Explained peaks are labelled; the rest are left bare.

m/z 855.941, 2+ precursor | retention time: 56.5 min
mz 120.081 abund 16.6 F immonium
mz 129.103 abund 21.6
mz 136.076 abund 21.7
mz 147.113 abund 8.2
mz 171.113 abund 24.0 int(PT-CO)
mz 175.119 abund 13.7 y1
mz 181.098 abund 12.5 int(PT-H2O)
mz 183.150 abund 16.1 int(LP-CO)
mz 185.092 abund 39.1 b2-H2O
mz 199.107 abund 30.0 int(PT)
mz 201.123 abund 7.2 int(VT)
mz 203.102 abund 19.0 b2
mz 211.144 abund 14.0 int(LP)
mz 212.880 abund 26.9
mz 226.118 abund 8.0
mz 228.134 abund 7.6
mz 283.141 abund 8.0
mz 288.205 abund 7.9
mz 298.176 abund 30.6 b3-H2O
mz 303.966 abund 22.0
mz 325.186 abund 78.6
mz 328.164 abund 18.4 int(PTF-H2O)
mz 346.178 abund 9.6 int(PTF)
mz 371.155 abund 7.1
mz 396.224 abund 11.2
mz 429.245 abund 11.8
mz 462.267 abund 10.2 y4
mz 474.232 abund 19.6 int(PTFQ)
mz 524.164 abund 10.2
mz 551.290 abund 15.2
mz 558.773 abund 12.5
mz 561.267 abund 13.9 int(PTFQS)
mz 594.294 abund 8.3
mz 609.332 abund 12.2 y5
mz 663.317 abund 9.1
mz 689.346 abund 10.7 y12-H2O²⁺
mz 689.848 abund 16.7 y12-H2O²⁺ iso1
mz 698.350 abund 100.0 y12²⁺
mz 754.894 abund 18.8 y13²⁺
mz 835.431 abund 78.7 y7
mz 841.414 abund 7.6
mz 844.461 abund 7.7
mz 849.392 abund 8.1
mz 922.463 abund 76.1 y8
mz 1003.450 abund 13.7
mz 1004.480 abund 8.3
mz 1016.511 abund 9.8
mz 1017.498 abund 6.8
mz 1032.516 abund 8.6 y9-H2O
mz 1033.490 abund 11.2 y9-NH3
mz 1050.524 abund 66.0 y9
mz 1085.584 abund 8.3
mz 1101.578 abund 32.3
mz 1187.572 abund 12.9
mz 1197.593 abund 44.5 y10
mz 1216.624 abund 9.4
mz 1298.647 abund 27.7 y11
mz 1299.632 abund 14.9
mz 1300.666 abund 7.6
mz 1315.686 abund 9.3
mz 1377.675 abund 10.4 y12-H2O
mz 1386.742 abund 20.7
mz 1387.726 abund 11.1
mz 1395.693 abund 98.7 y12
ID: TTLPTFQSPEFSVTR, 99%
PTMs: none; Elemental formula: C77H119N19O25; Calculated mass: 1709.8625 Da; Intensity explained: 64%; Cleavages seen: 10 of 14; Protein: Sorting nexin-5 (SNX5, Q9Y5X3); Position in protein: 53-67; Taxon: Homo sapiens; Stretches of unproven order: P9-E10, S12-T14

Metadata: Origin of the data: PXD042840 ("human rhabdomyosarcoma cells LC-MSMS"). Organism of origin: Homo sapiens. Sample details: run type: blank. The protein sample was treated with trypsin for digestion. Precursors were fragmented using HCD; instrument: Q Exactive HF.